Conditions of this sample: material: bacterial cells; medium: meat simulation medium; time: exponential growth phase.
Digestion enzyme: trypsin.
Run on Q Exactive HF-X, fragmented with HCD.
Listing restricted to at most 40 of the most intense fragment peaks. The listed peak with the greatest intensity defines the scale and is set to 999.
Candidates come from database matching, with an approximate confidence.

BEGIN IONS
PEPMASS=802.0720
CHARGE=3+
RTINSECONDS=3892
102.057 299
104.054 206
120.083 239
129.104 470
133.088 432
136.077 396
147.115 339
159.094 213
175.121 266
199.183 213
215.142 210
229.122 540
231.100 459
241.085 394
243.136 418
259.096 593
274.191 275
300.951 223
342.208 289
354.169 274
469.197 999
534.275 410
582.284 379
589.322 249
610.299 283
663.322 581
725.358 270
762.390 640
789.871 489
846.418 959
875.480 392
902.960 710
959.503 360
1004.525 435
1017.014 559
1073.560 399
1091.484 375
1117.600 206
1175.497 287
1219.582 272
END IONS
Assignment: EELDLLLEMVKEEEDAELEK - 99%
Mods: none
Formula: C103H170N22O41S
Theoretical neutral mass: 2403.1615 Da
Bonds covered: 11 of 19
Identified fragments: a1 at 102.057, imm M at 104.054, y1-H2O at 129.104, y1 at 147.115, internal EL-CO at 215.142, internal LD at 229.122, a2 at 231.100, b2-H2O at 241.085, internal EL at 243.136, b2 at 259.096, internal LDL at 342.208, b3-H2O at 354.169, b4-H2O at 469.197, b5-H2O at 582.284, y5 at 589.322, y10++ at 610.299, y12++ at 725.358, y13++ at 789.871, y14++ at 846.418, y15++ at 902.960, y16++ at 959.503, y17++ at 1017.014, y18++ at 1073.560, y9 at 1091.484, y10 at 1219.582